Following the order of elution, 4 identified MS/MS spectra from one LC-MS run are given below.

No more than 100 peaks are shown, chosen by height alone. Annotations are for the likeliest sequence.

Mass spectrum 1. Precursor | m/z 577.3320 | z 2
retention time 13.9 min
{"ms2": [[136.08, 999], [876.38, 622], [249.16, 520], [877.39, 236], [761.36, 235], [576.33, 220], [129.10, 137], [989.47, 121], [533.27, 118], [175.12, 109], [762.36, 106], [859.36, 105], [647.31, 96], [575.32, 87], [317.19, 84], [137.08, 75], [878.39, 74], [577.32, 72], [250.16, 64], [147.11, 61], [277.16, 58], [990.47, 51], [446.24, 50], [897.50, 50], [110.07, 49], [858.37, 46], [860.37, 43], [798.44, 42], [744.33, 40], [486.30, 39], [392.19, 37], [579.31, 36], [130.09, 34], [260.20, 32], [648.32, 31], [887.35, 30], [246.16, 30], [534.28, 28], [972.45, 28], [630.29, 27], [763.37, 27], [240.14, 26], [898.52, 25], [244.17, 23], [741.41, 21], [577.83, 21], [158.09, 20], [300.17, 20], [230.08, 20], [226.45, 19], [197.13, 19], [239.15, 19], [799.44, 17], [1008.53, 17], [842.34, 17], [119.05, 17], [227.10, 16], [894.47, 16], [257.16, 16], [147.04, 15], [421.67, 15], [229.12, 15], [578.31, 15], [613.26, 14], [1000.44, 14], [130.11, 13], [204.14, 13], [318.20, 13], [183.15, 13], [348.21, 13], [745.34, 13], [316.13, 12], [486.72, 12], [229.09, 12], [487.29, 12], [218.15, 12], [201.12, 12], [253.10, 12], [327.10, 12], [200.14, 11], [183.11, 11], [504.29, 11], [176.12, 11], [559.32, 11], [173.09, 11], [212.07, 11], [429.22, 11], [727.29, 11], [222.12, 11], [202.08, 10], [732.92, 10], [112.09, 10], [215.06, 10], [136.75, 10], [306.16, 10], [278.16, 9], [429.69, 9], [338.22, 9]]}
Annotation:
* 129.10 = y1-18
* 147.11 = y1
* 897.50 = y9
* 798.44 = y8
* 486.30 = y4
* 130.09 = y1-17
* 260.20 = y2
* 240.14 = b2-17
* 741.41 = y7
* 239.15 = b2-18
* 799.44 = y8 isotope
* 1008.53 = y10-17
* 894.47 = b9
* 257.16 = b2
* 130.11 = y1-18 isotope
* 504.29 = b10^2
* 338.22 = b3-18
ID: KQVGPASPEIK
Posterior probability: 0.90
Runners-up: none found
PTMs: none
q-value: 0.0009
Likely interfering peptide: YLDNNSEAAR (2+, m/z 576.77): y1 175.12, y2 246.16, b2 277.16, y3 317.19, b3 392.19, y4 446.24, y5 533.27, y6 647.31, y7 761.36, y8 876.38, y9 989.47

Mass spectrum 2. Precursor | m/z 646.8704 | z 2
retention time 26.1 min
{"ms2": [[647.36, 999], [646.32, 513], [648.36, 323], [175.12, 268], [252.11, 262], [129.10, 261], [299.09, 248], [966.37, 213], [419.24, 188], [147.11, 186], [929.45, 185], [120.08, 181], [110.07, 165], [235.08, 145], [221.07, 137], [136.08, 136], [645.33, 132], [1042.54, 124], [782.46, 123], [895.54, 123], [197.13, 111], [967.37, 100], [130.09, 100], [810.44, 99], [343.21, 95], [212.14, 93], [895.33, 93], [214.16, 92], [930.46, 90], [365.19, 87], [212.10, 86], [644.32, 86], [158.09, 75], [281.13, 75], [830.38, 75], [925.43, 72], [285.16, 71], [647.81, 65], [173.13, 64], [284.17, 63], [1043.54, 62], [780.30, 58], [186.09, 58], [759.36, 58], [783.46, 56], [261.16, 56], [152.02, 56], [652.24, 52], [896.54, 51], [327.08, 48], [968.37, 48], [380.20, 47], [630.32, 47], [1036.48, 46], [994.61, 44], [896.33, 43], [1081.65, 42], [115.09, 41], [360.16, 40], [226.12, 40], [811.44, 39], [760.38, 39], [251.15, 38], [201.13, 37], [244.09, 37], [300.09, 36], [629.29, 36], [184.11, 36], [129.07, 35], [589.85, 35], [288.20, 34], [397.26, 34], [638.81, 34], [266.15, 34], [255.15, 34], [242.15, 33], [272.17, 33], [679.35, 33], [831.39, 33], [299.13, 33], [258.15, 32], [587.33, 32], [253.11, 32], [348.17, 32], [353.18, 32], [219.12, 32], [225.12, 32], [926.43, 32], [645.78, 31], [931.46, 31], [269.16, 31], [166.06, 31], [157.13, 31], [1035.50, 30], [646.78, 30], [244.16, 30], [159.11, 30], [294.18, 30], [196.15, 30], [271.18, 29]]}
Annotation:
* 129.10 = y1-18
* 147.11 = y1
* 110.07 = imm H
* 782.46 = y7
* 895.54 = y8
* 130.09 = y1-17
* 212.10 = b2
* 281.13 = b3-18
* 284.17 = y2
* 783.46 = y7 isotope
* 896.54 = y8 isotope
* 380.20 = b4-18
* 994.61 = y9
* 1081.65 = y10
* 184.11 = a2
* 589.85 = y11^2
* 397.26 = y3
* 679.35 = b7-17
* 299.13 = b3
ID: NPSVLGQTVLHK
Posterior probability: 0.99
Runners-up: none found
PTMs: none
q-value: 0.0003
Likely interfering peptide: NHIVADWDAPR (2+, m/z 647.32): y1 175.12, b2 252.11, y2 272.17, y3 343.21, b3 365.19, y5 644.32, y7 830.38, y8 929.45, y9 1042.54

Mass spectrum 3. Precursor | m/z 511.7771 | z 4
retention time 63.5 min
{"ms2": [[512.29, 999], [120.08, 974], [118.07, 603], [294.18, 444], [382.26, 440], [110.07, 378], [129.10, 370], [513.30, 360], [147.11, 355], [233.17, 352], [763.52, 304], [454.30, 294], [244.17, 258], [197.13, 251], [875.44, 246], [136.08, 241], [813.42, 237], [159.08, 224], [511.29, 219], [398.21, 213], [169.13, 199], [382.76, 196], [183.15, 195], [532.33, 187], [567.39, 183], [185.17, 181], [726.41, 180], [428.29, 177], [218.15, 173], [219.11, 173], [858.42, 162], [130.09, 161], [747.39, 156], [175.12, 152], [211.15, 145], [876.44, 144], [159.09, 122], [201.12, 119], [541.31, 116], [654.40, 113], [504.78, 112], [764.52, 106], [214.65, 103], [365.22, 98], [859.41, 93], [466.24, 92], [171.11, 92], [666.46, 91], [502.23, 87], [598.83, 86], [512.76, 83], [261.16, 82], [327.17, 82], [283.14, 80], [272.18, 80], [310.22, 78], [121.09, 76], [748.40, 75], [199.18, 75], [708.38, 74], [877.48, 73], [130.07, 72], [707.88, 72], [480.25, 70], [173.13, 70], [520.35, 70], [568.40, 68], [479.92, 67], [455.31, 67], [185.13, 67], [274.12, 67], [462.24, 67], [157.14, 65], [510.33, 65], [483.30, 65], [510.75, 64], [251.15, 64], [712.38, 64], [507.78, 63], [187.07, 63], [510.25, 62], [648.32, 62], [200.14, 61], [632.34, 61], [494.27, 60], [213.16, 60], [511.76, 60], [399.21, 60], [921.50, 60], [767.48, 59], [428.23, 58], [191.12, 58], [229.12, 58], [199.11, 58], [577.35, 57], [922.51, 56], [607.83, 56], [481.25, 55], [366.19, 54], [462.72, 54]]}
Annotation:
* 110.07 = imm H
* 129.10 = y1-18
* 147.11 = y1
* 813.42 = y8-17
* 159.08 = a2
* 428.29 = y4
* 218.15 = y2
* 130.09 = y1-17
* 201.12 = y2-17
* 214.65 = y4^2
* 598.83 = b11-18^2
* 708.38 = b13^2 isotope
* 877.48 = b8
* 707.88 = b13^2
* 507.78 = b9^2
* 187.07 = b2
* 200.14 = y2-18
* 607.83 = b11^2
ID: DADLLHIVHVTAEMAPIAK
Posterior probability: 0.99
Runners-up: none found
PTMs: none
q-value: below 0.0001

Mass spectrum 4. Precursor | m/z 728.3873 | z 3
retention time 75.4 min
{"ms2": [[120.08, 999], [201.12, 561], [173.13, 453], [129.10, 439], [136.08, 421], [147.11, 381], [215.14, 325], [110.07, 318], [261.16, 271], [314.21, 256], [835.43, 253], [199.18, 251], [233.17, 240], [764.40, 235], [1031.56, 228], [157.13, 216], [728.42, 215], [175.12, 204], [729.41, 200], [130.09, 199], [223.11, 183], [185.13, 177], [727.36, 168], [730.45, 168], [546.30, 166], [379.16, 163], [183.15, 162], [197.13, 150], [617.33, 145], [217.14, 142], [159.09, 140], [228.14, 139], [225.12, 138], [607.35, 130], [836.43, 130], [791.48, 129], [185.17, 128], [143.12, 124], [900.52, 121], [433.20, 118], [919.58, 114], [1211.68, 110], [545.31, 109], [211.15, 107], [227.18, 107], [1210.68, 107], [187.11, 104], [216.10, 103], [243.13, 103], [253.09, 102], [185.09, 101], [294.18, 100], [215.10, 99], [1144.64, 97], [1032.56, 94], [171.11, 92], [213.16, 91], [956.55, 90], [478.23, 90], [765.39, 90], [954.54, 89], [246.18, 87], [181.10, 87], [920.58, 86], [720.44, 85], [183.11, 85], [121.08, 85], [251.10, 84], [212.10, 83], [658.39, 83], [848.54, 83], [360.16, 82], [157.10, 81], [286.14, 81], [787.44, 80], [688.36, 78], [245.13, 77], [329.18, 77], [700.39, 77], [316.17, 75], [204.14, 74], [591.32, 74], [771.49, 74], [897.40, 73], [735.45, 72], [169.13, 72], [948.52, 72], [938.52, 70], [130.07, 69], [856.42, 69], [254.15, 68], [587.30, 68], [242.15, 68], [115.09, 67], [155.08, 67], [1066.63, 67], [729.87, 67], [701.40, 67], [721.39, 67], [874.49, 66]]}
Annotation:
* 120.08 = imm F
* 173.13 = y3^2
* 129.10 = y1-18
* 147.11 = y1
* 261.16 = b2
* 233.17 = a2
* 130.09 = y1-17
* 607.35 = y5
* 791.48 = y7
* 246.18 = y2
* 720.44 = y6
* 121.08 = imm F isotope
* 212.10 = internal PGG
* 938.52 = y8
* 856.42 = b9-17
ID: LFINSPGGSLSATM[Oxidation]AIFDVVK
Posterior probability: 0.90
Runners-up: none found
PTMs: oxidation on M14
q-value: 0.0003

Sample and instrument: The digest was prepared with trypsin. Precursors were fragmented using HCD.